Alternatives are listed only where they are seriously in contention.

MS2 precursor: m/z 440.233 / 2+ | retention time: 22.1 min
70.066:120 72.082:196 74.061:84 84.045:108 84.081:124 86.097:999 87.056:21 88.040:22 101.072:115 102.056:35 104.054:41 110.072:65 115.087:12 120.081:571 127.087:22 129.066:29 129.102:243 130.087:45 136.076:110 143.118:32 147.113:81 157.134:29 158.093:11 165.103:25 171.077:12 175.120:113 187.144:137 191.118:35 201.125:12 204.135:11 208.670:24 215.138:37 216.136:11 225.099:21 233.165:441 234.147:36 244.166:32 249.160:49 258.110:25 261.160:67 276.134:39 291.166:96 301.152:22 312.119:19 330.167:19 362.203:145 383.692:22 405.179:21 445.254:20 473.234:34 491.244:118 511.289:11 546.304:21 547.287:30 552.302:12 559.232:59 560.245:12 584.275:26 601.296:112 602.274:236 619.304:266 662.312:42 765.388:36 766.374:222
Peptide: LFQEAGSK, 0.99
Mods: none
Elemental formula: C39H62N10O13
Calculated monoisotopic mass: 878.4498 Da
Share of listed intensity explained: 73%
Observed mass: 878.451 Da
Order not fixed by the main ion series: none
Fragment ions: [(147.113, "y1"), (234.147, "y2"), (291.166, "y3"), (362.203, "y4"), (491.244, "y5"), (619.304, "y6"), (766.374, "y7"), (383.692, "y7^2"), (261.160, "b2"), (129.102, "y1-H2O"), (130.087, "y1-NH3"), (216.136, "y2-H2O"), (473.234, "y5-H2O"), (601.296, "y6-H2O"), (602.274, "y6-NH3"), (301.152, "y6-H2O^2"), (233.165, "a2"), (129.066, "int AG"), (258.110, "int QE"), (276.134, "int FQ"), (405.179, "int FQE"), (84.045, "immonium E-H2O"), (84.081, "immonium K-NH3"), (86.097, "immonium L/I"), (101.072, "immonium Q"), (102.056, "immonium E"), (120.081, "immonium F")]

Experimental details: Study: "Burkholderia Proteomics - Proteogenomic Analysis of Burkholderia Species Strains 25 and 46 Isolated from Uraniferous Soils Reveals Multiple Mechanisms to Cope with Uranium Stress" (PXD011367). Biological source: Burkholderia sp. H5.7(2011). Experimental condition: strain: SRS-46; genome: SAMN08567954; material: cells; treatment: untreated (no uranium); dose: 0 µM uranium; time: 1 day; medium: 4 M medium with 0.04% yeast extract. enzyme=trypsin. MS instrument: Q Exactive.